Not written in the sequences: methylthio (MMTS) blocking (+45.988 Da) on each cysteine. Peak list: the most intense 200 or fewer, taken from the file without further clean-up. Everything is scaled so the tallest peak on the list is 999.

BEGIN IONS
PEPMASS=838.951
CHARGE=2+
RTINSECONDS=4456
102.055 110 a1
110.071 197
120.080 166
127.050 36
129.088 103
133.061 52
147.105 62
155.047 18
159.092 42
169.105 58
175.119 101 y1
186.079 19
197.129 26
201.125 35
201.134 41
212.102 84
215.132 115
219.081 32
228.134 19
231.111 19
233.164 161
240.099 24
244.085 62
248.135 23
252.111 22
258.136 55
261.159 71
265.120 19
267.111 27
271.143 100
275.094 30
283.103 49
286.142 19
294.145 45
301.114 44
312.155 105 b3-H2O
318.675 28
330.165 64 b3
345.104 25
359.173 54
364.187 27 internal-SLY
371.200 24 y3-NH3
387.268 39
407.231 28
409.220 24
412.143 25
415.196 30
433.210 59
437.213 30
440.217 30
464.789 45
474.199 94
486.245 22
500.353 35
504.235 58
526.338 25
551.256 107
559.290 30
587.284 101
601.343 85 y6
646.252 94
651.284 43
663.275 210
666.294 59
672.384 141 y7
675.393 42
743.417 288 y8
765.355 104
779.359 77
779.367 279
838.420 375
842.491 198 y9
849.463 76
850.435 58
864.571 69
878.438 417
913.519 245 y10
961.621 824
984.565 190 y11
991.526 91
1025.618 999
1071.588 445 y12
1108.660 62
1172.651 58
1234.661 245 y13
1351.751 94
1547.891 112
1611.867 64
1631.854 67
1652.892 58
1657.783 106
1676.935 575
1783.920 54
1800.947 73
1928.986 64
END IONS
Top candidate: EISLYSAAVAAAAANVR
Certainty: 99%
Competing matches: none
Mods: none | Theoretical neutral mass: 1675.8893 Da | Cleavages seen: 10 of 16 | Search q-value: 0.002 | Source protein: Vitellogenin (EOD39_12989, A0A662YPP2) | Observed mass: 1675.887 Da | Cleavage: one end was not made by the enzyme

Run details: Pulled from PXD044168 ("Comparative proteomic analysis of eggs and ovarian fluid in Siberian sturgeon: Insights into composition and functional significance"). Source species: Acipenser baerii. Proteolysis: trypsin. Instrument | Orbitrap Exploris 480.